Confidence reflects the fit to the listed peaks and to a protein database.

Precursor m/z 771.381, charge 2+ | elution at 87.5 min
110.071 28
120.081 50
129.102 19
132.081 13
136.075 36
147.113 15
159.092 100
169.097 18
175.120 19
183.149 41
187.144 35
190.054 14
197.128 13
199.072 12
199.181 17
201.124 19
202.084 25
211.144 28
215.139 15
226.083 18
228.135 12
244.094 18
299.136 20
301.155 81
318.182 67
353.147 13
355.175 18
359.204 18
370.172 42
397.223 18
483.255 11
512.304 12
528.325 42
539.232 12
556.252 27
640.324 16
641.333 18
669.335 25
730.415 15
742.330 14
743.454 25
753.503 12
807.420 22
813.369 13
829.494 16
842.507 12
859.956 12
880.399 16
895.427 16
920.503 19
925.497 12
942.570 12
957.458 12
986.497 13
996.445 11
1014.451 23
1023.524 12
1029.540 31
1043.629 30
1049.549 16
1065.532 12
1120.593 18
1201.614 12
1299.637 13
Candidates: {"SNPAWWSGQPIWL": 0.99}
Calculated mass: 1540.7463 Da
Intensity explained: 31%
Cleavages seen: 7 of 12
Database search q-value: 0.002
Protein: Ectonucleotide pyrophosphatase/phosphodiesterase family member 3 (Enpp3, P97675)
Neutral mass: 1540.747 Da
Assignments: 159.092 [Imm-W], 318.182 [y2+], 528.325 [y4+], 370.172 [b4+], 556.252 [b5+], 202.084 [b2+], 1014.451 [b9+], 299.136 [b3+], 355.175 [internal PAW], 397.223 [internal PIW], 742.330 [b6+], 353.147 [b4-NH3+], 986.497 [y8+], 539.232 [b5-NH3+], 996.445 [b9-H2O+]

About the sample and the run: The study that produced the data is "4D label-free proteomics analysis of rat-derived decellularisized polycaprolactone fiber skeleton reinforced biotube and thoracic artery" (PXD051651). The specimen is from Rattus norvegicus. Digestion protease: trypsin. The mass spectrometer used was Orbitrap Fusion, with HCD as the fragmentation method.